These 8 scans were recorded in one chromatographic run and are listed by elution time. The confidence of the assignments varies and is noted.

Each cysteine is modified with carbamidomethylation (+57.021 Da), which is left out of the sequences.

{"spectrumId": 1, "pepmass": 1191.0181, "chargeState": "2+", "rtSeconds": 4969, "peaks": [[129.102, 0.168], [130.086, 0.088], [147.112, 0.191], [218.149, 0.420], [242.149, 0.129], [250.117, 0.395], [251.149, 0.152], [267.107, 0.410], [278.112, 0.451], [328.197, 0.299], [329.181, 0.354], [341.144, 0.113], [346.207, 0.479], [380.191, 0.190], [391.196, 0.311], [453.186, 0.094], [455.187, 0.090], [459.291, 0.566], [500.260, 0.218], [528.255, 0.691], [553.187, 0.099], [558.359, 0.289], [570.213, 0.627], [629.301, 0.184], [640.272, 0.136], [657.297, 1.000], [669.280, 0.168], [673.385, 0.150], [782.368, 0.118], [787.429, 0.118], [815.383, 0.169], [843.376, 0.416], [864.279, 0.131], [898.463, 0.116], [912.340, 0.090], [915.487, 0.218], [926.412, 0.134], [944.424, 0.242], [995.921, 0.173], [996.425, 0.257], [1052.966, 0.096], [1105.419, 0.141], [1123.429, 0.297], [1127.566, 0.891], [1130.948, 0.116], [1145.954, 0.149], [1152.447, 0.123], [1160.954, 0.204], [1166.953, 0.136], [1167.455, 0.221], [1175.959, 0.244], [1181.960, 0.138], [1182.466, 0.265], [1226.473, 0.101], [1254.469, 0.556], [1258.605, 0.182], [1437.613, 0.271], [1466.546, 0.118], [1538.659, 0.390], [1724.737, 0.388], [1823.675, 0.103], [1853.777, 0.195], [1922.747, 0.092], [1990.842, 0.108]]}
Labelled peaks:
| m/z | ion |
|---|---|
| 147.112 | y(1)+ +K |
| 218.149 | y(2)+ +A |
| 346.207 | y(3)+ +Q |
| 459.291 | y(4)+ +I |
| 558.359 | y(5)+ +V |
| 673.385 | y(6)+ +D |
| 787.429 | y(7)+ +N |
| 915.487 | y(8)+ +Q |
| 1127.566 | y(10)+ +PD |
| 278.112 | b(2)+ +NY |
| 391.196 | b(3)+ +L |
| 528.255 | b(4)+ +H |
| 657.297 | b(5)+ +E |
| 843.376 | b(6)+ +W |
| 944.424 | b(7)+ +T |
| 129.102 | y(1)-H2O+ |
| 130.086 | y(1)-NH3+ |
| 328.197 | y(3)-H2O+ |
| 329.181 | y(3)-NH3+ |
| 898.463 | y(8)-NH3+ |
| 640.272 | b(5)-NH3+ |
| 926.412 | b(7)-H2O+ |
| 250.117 | a(2)+ |
| 500.260 | a(4)+ |
| 629.301 | a(5)+ |
| 815.383 | a(6)+ |
| 242.149 | int IQ |
| 251.149 | int LH |
| 267.107 | int HE |
| 341.144 | int PDQ |
| 380.191 | int LHE |
| 453.186 | int HEW |
| 455.187 | int PDQN |
| 570.213 | int PDQND |
| 669.280 | int PDQNDV |
Assignment: NYLHEWTCM(ox)PDQNDVIQAK isolated at M+3
Match confidence: 0.90
Other contenders: none found
Mods: oxidation on M9
Calculated mass: 2377.0467 Da
Intensity explained: 66%
Source protein: Nebulin (Neb, A0A571BF58)

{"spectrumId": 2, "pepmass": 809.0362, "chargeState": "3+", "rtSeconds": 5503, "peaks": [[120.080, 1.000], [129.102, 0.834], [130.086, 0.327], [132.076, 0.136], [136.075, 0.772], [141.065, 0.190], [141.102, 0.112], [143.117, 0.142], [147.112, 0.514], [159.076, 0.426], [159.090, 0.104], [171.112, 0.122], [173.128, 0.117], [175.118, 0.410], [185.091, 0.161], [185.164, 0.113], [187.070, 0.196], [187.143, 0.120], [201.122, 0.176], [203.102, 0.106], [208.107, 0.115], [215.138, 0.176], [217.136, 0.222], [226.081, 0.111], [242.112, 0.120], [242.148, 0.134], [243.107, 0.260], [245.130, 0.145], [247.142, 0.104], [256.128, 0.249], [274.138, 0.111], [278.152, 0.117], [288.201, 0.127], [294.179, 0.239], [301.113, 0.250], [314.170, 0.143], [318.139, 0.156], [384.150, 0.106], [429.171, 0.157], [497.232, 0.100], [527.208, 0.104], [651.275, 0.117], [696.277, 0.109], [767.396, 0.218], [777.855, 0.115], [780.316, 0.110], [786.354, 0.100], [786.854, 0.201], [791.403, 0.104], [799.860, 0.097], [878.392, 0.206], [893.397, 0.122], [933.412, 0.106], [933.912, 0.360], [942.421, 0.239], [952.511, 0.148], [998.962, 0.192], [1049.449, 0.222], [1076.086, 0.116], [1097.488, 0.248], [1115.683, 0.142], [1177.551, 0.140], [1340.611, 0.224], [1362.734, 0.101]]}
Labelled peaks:
| m/z | ion |
|---|---|
| 147.112 | y(1)+ +K |
| 294.179 | y(2)+ +F |
| 1049.449 | y(8)+ |
| 1177.551 | y(9)+ +K |
| 1340.611 | y(10)+ +Y |
| 878.392 | y(14)++ |
| 942.421 | y(15)++ +Q |
| 998.962 | y(16)++ +I |
| 187.070 | b(2)+ +N(deam)A |
| 301.113 | b(3)+ +N |
| 429.171 | b(4)+ +Q |
| 129.102 | y(1)-H2O+ |
| 130.086 | y(1)-NH3+ |
| 256.128 | y(4)-NH3++ |
| 933.412 | y(15)-H2O++ |
| 933.912 | y(15)-NH3++ |
| 159.076 | a(2)+ |
| 242.148 | int QI |
| 243.107 | int NQ |
| 120.080 | Imm-F |
| 136.075 | Imm-Y |
Assignment: N(deam)ANQIQSDNVYKDEYNSFFK
Match confidence: 0.90
Other contenders: none found
Mods: deamidation on N1
Calculated mass: 2424.0870 Da
Intensity explained: 54%
Source protein: Nebulin (Neb, A0A571BF58)

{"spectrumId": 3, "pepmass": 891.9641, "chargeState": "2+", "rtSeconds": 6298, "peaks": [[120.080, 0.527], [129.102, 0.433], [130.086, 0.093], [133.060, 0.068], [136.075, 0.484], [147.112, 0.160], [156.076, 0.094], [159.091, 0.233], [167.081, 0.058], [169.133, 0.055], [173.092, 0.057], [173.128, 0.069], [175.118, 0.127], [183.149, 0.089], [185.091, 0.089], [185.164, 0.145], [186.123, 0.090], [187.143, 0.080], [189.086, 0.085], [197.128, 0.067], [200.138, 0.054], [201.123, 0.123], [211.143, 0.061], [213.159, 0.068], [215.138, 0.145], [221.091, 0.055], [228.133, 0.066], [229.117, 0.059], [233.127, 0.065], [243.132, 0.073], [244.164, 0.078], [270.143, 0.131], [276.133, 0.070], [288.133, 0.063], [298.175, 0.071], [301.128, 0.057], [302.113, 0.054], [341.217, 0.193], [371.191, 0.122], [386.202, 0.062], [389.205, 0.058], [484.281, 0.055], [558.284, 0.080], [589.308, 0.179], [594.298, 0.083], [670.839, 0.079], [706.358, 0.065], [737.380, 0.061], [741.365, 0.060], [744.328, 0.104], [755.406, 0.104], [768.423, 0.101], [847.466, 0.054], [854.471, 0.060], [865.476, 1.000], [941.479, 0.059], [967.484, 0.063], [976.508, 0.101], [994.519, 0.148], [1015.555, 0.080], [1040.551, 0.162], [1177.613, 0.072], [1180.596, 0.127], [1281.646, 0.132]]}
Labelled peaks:
| m/z | ion |
|---|---|
| 147.112 | y(1)+ +K |
| 558.284 | y(6)+ |
| 768.423 | y(8)+ +PL |
| 865.476 | y(9)+ +P |
| 994.519 | y(10)+ +E |
| 1180.596 | y(11)+ +W |
| 1281.646 | y(12)+ +T |
| 189.086 | b(2)+ +TS |
| 389.205 | b(4)+ +VT |
| 129.102 | y(1)-H2O+ |
| 130.086 | y(1)-NH3+ |
| 847.466 | y(9)-H2O+ |
| 976.508 | y(10)-H2O+ |
| 270.143 | b(3)-H2O+ |
| 371.191 | b(4)-H2O+ |
| 484.281 | b(5)-H2O+ |
| 159.091 | Imm-W |
Assignment: TSVTLTWEPPLLD(-h2o)GGSK
Match confidence: 0.60
Other contenders: TSVTLTWEPPLLDGGS(-h2o)K (0.25)
Positional isomers that this scan does not fully resolve.
Source protein: Titin (Ttn, A2ASS6)

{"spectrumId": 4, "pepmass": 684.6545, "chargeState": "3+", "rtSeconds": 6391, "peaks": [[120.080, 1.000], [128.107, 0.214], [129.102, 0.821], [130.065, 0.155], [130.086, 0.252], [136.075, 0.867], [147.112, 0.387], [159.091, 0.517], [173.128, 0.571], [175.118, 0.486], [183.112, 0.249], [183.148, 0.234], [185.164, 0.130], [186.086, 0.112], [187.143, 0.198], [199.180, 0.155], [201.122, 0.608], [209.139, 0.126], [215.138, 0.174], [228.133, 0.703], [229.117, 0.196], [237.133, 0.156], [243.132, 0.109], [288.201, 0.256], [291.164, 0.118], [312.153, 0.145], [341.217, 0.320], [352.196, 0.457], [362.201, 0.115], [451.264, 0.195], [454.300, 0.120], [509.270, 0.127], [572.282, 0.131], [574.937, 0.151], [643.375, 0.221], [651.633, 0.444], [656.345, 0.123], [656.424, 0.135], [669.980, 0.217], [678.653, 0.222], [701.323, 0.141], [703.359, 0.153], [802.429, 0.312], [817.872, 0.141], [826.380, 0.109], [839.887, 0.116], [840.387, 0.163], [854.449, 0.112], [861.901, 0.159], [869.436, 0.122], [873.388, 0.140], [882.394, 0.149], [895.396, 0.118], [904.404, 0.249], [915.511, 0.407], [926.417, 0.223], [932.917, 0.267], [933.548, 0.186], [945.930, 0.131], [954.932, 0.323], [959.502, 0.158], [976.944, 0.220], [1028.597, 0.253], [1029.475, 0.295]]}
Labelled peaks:
| m/z | ion |
|---|---|
| 175.118 | y(1)+ +R |
| 572.282 | y(4)+ +YSF |
| 701.323 | y(5)+ +E |
| 826.380 | y(14)++ |
| 861.901 | y(15)++ +A |
| 574.937 | y(15)+++ |
| 926.417 | y(16)++ +E |
| 976.944 | y(17)++ +T |
| 651.633 | y(17)+++ |
| 201.122 | b(2)+ +VT |
| 817.872 | y(14)-NH3++ |
| 183.112 | b(2)-H2O+ |
| 312.153 | b(3)-H2O+ |
| 173.128 | a(2)+ |
| 678.653 | precursor-H2O+++ |
| 120.080 | Imm-F |
| 136.075 | Imm-Y |
Assignment: VTEATITGLIQGEEYSFR and a calcium ion in place of two protons (+37.947 Da), position not fixed by the fragments
Match confidence: 0.40
Other contenders: none found

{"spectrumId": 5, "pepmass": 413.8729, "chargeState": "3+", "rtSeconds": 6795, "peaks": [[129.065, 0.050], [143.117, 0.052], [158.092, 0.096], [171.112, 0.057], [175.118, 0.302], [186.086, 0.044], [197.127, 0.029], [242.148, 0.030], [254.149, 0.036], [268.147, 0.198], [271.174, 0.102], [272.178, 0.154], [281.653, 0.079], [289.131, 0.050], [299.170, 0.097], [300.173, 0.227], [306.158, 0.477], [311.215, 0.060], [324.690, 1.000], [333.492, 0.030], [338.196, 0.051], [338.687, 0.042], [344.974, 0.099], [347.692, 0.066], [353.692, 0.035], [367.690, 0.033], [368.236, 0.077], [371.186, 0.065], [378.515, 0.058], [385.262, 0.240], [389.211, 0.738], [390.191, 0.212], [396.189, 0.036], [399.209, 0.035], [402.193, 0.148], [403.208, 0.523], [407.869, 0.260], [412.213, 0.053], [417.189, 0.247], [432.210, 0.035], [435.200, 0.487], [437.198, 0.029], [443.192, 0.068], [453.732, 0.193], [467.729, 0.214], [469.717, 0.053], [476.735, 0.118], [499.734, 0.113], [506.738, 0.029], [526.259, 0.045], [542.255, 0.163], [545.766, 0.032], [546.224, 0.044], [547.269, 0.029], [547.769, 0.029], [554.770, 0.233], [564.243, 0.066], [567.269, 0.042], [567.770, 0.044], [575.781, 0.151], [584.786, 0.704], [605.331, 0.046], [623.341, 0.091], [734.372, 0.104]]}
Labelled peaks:
| m/z | ion |
|---|---|
| 175.118 | y(1)+ +R |
| 306.158 | y(2)+ +M |
| 435.200 | y(3)+ +E |
| 443.192 | y(7)++ |
| 499.734 | y(8)++ +L |
| 333.492 | y(8)+++ |
| 371.186 | y(9)+++ +L |
| 584.786 | y(10)++ +G |
| 390.191 | y(10)+++ |
| 129.065 | b(2)+ +AG |
| 242.148 | b(3)+ +L |
| 158.092 | y(1)-NH3+ |
| 289.131 | y(2)-NH3+ |
| 417.189 | y(3)-H2O+ |
| 547.269 | y(9)-H2O++ |
| 575.781 | y(10)-H2O++ |
| 407.869 | precursor-H2O+++ |
| 547.769 | y(9)-H2O++ isotope |
Assignment: AGLLGLLEEMR with a calcium ion in place of two protons (+37.947 Da) (unlocalised)
Match confidence: 0.90
Other contenders: none found

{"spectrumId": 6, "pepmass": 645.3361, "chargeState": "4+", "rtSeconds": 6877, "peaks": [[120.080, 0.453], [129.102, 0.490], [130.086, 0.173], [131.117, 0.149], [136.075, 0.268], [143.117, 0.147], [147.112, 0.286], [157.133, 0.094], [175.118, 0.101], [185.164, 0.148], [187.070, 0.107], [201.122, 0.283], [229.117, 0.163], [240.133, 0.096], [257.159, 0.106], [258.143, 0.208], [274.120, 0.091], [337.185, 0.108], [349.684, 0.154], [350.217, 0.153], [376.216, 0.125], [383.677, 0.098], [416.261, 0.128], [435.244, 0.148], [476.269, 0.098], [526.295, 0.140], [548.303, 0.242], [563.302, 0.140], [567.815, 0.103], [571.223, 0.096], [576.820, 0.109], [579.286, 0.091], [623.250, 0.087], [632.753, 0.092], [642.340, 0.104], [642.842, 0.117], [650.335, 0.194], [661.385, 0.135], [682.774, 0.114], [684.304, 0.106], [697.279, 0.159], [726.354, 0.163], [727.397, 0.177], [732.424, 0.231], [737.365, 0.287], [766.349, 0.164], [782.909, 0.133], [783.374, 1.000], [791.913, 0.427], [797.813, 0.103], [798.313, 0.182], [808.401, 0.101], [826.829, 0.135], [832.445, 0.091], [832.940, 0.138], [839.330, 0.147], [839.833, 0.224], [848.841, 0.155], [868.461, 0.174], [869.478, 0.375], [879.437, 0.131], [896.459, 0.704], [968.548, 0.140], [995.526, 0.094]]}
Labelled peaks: none made
Assignment: no reliable match

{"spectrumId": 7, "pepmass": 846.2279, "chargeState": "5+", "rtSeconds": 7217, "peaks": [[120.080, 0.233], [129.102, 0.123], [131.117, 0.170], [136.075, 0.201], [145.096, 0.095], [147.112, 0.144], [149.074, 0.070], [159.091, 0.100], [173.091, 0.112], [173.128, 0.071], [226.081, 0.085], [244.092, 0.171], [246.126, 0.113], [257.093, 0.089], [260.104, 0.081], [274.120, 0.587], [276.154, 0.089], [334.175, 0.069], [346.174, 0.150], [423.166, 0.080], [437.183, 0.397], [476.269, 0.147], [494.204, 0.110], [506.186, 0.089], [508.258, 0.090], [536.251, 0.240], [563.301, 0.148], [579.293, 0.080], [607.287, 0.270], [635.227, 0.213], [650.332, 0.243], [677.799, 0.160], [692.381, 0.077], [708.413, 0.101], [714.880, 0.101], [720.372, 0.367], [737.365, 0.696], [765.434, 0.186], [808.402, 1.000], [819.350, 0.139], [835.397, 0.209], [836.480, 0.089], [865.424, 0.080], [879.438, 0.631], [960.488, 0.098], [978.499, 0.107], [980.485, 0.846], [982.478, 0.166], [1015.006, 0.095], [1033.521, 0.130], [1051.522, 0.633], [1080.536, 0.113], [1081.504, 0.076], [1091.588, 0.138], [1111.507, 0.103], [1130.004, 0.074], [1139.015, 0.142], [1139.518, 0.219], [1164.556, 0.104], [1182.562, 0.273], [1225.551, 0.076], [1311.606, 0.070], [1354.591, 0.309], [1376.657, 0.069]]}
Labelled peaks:
| m/z | ion |
|---|---|
| 708.413 | y(6)+ |
| 765.434 | y(7)+ +G |
| 1080.536 | y(10)+ +DEA |
| 865.424 | y(15)++ |
| 1015.006 | y(17)++ +WI |
| 978.499 | b(9)+ |
| 1091.588 | b(10)+ +I |
| 960.488 | b(9)-H2O+ |
| 120.080 | Imm-F |
| 136.075 | Imm-Y |
| 159.091 | Imm-W |
Assignment: KYSVWIGGSILASLSTFQQMWITKQEYDEAGPSIVHR isolated at M+1
Match confidence: 0.20
Other contenders: KYSVWIGGSILASLSTFQ(deam)QMWITKQEYDEAGPSIVHR (0.20); KYSVWIGGSILASLSTFQQ(deam)MWITKQEYDEAGPSIVHR (0.20)

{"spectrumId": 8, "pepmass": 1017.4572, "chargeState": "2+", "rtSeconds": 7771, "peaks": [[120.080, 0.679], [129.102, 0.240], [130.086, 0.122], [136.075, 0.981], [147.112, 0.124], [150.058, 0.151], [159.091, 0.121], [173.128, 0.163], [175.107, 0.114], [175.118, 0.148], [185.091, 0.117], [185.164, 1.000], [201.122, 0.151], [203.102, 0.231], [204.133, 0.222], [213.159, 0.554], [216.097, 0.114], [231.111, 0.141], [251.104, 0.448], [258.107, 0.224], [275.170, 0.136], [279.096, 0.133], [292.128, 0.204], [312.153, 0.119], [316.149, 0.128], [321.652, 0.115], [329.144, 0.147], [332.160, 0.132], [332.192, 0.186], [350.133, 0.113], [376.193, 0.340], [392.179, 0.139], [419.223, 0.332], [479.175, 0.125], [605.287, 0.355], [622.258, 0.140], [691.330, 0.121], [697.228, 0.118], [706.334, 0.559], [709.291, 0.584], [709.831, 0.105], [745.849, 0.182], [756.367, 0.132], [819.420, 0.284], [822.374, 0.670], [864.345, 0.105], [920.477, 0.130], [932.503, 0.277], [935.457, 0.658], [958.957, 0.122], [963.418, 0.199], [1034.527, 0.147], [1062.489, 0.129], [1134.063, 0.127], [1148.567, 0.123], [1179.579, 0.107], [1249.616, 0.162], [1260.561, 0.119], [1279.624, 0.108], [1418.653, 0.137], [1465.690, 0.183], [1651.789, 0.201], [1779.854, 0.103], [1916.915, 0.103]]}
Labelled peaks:
| m/z | ion |
|---|---|
| 150.058 | y(1)+ +M |
| 251.104 | y(2)+ +T |
| 756.367 | y(7)+ |
| 864.345 | b(8)+ |
| 963.418 | b(9)+ +V |
| 1062.489 | b(10)+ +V |
| 1260.561 | b(12)-H2O+ |
| 258.107 | int GEA |
| 316.149 | int VES |
| 329.144 | int EAGA |
| 392.179 | int EYV |
| 120.080 | Imm-F |
| 136.075 | Imm-Y |
| 159.091 | Imm-W |
Assignment: WGEAGAEYVVESTGVFTTM
Match confidence: 0.85
Other contenders: none found
Mods: none
Calculated mass: 2032.9088 Da
Intensity explained: 25%

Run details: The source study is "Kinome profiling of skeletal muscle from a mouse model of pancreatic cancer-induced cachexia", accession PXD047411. Organism of origin: Mus musculus. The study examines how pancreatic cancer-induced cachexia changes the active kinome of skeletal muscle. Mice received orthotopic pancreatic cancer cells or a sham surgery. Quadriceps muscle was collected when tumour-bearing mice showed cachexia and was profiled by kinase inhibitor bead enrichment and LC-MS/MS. Recorded for this sample: strain: C57BL/6J; material: quadriceps muscle; extract: multiplexed kinase inhibitor bead enrichment. The protein sample was treated with trypsin for digestion. Instrument: Q Exactive HF, HCD.